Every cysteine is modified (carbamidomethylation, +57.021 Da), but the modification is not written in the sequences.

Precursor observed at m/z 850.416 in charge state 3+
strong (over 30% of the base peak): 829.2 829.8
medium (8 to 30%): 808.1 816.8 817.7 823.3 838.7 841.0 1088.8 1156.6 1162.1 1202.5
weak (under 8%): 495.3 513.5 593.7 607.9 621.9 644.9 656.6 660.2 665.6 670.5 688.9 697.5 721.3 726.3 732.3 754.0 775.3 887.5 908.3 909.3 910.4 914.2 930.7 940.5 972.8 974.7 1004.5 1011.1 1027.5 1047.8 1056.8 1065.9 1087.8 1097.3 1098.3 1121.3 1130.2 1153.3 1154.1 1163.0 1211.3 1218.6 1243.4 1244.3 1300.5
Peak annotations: no ion series assigned
Ranked matches: unidentified

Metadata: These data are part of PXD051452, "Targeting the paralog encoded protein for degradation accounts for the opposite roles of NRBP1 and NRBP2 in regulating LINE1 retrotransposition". The sample material stems from Homo sapiens. CHAPS lysis, anti-NRBP1/2 or IgG immunoprecipitation on Protein G Dynabeads, 4–12% Bis-Tris gel, in-gel trypsin digestion; nanoLC C18 on LTQ Orbitrap XL (TOP5) or Orbitrap Elite (TOP25), data-dependent acquisition. Experimental condition: strain: MCF-7; material: cells; extract: immunoprecipitate, in-gel trypsin digest. Digestion enzyme: trypsin. Fragment tolerance: 0.5 m/z.